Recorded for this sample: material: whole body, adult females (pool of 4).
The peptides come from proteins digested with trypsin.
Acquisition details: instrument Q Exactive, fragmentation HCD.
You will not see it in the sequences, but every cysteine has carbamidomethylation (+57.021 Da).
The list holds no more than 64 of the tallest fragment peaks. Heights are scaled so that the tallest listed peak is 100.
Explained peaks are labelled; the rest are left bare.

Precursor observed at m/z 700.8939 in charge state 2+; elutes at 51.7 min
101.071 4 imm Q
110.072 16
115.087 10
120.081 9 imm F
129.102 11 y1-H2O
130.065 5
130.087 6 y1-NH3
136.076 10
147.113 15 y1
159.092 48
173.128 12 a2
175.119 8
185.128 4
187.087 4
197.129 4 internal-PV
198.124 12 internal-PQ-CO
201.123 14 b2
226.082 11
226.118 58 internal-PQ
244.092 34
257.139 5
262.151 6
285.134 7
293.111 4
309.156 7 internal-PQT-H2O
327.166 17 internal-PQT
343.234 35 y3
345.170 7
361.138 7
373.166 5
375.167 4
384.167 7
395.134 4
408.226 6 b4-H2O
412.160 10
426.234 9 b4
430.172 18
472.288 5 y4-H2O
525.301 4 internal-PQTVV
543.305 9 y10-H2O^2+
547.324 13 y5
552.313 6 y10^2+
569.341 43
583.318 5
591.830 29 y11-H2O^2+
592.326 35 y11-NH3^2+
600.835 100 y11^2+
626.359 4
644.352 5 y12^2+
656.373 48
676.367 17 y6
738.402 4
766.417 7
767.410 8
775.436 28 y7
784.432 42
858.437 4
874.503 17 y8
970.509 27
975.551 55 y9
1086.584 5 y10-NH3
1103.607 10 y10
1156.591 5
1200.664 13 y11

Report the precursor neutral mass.
The calculation (m/z − 1.00728) × 2 returns 1399.773 Da.

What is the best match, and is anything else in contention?
LSPQTVVEGFPVK (99%)

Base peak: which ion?
It is y11^2+ at m/z 600.835: the last 11 residues (PQTVVEGFPVK), charge 2+.

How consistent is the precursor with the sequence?
Error +1.5 ppm vs. calculated m/z 700.8928.